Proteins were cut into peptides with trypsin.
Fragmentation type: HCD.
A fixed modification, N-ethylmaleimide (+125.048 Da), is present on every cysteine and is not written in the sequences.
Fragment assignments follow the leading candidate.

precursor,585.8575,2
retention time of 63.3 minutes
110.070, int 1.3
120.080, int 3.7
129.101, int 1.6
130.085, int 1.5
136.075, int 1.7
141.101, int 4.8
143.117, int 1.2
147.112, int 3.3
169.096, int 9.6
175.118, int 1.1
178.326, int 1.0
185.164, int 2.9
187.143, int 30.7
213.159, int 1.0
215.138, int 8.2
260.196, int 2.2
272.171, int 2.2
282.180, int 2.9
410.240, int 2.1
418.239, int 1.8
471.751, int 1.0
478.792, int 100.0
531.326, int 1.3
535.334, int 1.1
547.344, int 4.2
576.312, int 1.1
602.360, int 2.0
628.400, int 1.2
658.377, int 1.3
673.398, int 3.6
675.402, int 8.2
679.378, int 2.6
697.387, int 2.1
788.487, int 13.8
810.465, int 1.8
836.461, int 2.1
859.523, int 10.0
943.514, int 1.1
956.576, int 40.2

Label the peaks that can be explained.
[(147.11, "y1 +K"), (260.20, "y2 +L"), (547.34, "y5 +SSI"), (675.40, "y6 +Q"), (788.49, "y7 +I"), (859.52, "y8 +A"), (956.58, "y9 +P"), (478.79, "y9^2"), (535.33, "y10^2 +L"), (215.14, "b2 +TL"), (129.10, "y1-18"), (130.09, "y1-17"), (658.38, "y6-17"), (187.14, "a2"), (141.10, "internal-PA-28"), (169.10, "internal-PA"), (282.18, "internal-LPA"), (410.24, "internal-PAIQ")]

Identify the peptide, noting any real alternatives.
{"TLPAIQSSILK": 0.99}

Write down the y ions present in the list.
y1, y2, y5, y6, y7, y8, y9 and y10.

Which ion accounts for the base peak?
The ion y9^2 gives the peak at m/z 478.792; it corresponds to the last 9 residues (PAIQSSILK), charge 2+.

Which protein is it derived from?
RHTO0S33e00408g1_1 (RHTO0S_33e00408g, A0A061BRU9, Rhodotorula toruloides), residues 169 to 179; it is shared, with other genes numbering 1.